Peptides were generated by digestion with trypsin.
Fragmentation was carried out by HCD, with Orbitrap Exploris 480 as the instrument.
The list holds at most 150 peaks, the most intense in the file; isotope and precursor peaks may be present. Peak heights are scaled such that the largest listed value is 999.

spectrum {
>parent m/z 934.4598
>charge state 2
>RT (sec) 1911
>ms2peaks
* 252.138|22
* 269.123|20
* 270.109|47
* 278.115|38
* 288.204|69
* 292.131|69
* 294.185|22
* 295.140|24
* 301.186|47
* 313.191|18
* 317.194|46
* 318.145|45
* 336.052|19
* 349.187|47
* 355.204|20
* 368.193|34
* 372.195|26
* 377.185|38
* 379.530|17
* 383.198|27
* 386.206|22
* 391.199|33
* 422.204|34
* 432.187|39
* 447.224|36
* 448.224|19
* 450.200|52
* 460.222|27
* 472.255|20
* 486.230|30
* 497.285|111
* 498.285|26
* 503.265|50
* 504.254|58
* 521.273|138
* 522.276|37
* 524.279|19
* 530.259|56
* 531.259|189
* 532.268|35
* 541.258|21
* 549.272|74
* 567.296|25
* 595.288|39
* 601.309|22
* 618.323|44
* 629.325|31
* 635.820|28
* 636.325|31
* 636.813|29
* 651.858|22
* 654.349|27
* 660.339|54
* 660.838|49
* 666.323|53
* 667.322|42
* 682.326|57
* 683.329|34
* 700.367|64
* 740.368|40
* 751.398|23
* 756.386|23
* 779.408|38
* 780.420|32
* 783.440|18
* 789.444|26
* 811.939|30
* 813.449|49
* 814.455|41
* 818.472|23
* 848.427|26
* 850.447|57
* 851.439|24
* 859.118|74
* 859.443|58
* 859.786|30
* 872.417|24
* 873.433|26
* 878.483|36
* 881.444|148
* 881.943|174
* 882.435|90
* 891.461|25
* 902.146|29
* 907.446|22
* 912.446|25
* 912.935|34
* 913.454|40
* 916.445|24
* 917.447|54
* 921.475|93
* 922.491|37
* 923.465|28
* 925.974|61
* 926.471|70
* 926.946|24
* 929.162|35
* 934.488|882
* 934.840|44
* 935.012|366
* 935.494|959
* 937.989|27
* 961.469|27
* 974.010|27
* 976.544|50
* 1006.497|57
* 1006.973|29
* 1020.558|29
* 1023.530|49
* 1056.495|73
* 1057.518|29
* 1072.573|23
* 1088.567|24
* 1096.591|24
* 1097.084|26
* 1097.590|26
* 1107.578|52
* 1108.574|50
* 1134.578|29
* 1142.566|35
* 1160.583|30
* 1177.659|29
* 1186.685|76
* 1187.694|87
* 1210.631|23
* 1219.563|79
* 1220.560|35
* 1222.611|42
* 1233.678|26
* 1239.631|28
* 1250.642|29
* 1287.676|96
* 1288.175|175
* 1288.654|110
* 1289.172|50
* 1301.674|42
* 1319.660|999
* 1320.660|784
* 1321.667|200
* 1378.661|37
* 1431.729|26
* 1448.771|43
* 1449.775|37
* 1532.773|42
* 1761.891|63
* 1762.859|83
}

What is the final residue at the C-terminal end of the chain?
Arginine, R.

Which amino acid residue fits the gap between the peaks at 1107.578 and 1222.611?
The residue mass of aspartate (D) is 115.027, which matches the gap of 115.033.

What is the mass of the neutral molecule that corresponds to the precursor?
1866.905 Da, found by subtracting 1.00728 from the m/z and multiplying the difference by 2.

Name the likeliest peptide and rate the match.
ATYGGVPDSVAALAYDAAR
Match probability: 99%

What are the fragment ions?
int(YGG) 278.12; y3 317.19; b3-H2O 318.15; int(YGGV) 377.19; a5 422.20; b5-H2O 432.19; b5 450.20; a6 521.27; a6 iso1 522.28; b6-H2O 531.26; b6 549.27; y5 595.29; y13^2+ 660.34; y13^2+ iso1 660.84; y6 666.32; y6 iso1 667.32; y7 779.41; y17^2+ 848.43; y8 850.45; y9 921.48; y10 1020.56; y11 1107.58; y11 iso1 1108.57; y12 1222.61; y13-H2O 1301.67; y13 1319.66; y13 iso1 1320.66; y13 iso2 1321.67; y16 1532.77